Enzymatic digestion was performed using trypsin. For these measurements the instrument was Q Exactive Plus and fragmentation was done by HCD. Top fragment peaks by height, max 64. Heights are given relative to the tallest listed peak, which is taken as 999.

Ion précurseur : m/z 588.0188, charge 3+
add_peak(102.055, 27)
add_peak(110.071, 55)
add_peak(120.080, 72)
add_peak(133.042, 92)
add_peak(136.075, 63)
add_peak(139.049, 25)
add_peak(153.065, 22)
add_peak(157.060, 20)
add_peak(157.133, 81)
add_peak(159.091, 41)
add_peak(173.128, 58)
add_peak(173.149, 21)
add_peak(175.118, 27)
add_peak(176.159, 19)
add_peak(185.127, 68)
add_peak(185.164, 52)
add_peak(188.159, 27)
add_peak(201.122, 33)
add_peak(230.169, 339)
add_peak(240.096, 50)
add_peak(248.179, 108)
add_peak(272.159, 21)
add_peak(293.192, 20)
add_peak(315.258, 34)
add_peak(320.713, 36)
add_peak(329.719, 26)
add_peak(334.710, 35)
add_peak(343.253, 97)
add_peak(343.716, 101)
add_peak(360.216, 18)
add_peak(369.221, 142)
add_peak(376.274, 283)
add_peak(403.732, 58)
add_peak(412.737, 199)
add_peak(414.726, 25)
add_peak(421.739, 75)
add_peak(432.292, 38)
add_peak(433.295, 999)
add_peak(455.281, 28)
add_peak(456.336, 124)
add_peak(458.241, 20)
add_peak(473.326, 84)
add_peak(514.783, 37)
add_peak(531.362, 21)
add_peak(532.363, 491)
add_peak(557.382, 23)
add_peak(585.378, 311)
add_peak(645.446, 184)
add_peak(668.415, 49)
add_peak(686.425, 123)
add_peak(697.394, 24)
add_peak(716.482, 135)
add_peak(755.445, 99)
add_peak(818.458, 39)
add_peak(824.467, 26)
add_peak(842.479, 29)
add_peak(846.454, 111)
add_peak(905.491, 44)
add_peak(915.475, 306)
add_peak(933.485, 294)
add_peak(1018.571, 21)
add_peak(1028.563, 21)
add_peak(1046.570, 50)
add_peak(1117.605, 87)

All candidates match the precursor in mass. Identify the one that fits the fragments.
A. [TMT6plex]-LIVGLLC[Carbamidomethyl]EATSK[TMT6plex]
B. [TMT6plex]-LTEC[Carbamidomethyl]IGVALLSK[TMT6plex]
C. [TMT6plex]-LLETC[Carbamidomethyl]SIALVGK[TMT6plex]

It's C: [TMT6plex]-LLETC[Carbamidomethyl]SIALVGK[TMT6plex]. Compare the matched b and y ions: 3 for A, 3 for B and 13 for C.

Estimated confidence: firm
Peak annotations: immonium E = 102.055, immonium C(cam) = 133.042, int. IA-CO = 157.133, int. SI-CO = 173.128, int. IA = 185.127, int. SI = 201.122, whole tag = 230.169, int. SIA = 272.159, a1+ = 315.258, b1+ = 343.253, y1+ = 376.274, y2+ = 433.295, b2+ = 456.336, y3+ = 532.363, a3+ = 557.382, b3+ = 585.378, y4+ = 645.446, b4-H2O+ = 668.415, b4+ = 686.425, y5+ = 716.482, a5+ = 818.458, b5+ = 846.454, a6+ = 905.491, b6-H2O+ = 915.475, b6+ = 933.485, a7+ = 1018.571, b7-H2O+ = 1028.563, b7+ = 1046.570, b8+ = 1117.605